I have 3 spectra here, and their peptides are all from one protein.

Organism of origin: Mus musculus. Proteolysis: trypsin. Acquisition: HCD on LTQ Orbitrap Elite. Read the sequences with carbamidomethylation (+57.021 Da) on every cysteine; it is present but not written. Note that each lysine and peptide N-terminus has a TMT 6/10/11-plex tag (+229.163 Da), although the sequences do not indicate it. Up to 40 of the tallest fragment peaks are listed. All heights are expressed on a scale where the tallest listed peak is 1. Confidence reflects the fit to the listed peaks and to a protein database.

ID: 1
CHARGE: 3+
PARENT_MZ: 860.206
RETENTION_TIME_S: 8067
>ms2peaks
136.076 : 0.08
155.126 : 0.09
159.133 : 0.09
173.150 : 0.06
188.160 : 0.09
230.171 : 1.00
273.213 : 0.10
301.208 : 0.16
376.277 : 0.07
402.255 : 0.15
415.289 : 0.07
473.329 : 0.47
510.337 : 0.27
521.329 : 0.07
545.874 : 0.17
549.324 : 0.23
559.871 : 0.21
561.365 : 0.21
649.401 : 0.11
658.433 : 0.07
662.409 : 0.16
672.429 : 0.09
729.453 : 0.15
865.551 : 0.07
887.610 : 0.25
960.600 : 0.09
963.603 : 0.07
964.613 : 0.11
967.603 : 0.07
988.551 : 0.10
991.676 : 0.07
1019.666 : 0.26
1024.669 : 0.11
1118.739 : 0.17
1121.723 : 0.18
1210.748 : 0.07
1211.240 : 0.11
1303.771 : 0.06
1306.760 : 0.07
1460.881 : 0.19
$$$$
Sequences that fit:
1) ATFIKVPQNPHGKPK	firm
Annotated peaks:
230.171	whole tag
273.213	a1
301.208	b1
376.277	y1
402.255	b2
415.289	internal GK
473.329	y2
510.337	b5++
521.329	a3
549.324	b3
559.871	b6++
561.365	y6++
649.401	internal PHGK
662.409	b4
672.429	b8++
729.453	b9++
887.610	y4
991.676	a5
1019.666	b5
1024.669	y5
1118.739	b6
1121.723	y6
1460.881	y9

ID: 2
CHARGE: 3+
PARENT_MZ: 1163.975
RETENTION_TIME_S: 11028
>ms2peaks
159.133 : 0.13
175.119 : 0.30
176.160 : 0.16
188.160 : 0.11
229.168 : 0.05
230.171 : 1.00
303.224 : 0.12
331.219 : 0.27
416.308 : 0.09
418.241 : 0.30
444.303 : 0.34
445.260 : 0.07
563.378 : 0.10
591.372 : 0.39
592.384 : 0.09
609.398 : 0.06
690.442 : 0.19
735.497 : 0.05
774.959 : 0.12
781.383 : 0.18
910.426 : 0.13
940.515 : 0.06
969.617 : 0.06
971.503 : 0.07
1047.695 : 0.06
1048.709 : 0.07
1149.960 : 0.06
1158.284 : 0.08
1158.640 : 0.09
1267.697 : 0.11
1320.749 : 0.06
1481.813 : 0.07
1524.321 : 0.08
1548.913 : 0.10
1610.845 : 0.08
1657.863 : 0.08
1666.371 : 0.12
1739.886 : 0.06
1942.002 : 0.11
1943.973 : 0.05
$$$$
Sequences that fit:
1) TLFVKGLSEDTTEETLKESFEGSVR	firm
Annotated peaks:
175.119	y1
230.171	whole tag
303.224	a1
331.219	b1
416.308	a2
418.241	y4
444.303	b2
563.378	a3
591.372	b3
609.398	b7++
690.442	b4
774.959	b10++
781.383	y7
910.426	y8
940.515	b13++
971.503	y15++
1047.695	b5
1158.284	prec-NH3+++
1267.697	y9
1481.813	y11
1548.913	b10
1610.845	y12
1739.886	y13
1942.002	y15

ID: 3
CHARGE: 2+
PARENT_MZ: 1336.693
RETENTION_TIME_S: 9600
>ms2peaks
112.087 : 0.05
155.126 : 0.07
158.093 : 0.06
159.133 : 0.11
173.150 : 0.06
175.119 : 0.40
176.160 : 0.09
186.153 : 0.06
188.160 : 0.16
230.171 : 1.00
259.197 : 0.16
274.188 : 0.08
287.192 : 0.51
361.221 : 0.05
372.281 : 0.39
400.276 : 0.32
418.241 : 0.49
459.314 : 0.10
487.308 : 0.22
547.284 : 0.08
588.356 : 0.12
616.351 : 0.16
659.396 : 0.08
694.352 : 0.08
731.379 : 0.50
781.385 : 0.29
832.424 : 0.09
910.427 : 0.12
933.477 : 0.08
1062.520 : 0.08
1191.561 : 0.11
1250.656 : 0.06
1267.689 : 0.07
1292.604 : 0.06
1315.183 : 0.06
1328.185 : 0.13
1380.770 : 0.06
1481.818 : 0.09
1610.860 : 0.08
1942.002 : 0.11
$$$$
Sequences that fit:
1) GLSEDTTEETLKESFEGSVR	firm
Annotated peaks:
112.087	immonium R-NH3
158.093	y1-NH3
175.119	y1
230.171	whole tag
259.197	a1
274.188	y2
287.192	b1
361.221	y3
372.281	a2
400.276	b2
418.241	y4
459.314	a3
487.308	b3
547.284	y5
588.356	a4
616.351	b4
694.352	y6
731.379	b5
781.385	y7
832.424	b6
910.427	y8
933.477	b7
1062.520	b8
1191.561	b9
1250.656	y9-NH3
1267.689	y9
1292.604	b10
1328.185	prec-NH3++
1380.770	y10
1481.818	y11
1610.860	y12
1942.002	y15

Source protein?
Nucleolin (Ncl, P09405).

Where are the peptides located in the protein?
ATFIKVPQNPHGKPK (510-524), TLFVKGLSEDTTEETLKESFEGSVR (570-594), GLSEDTTEETLKESFEGSVR (575-594).

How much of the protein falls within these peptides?
Of the 707 residues in the protein, the peptides cover 40, or 6%.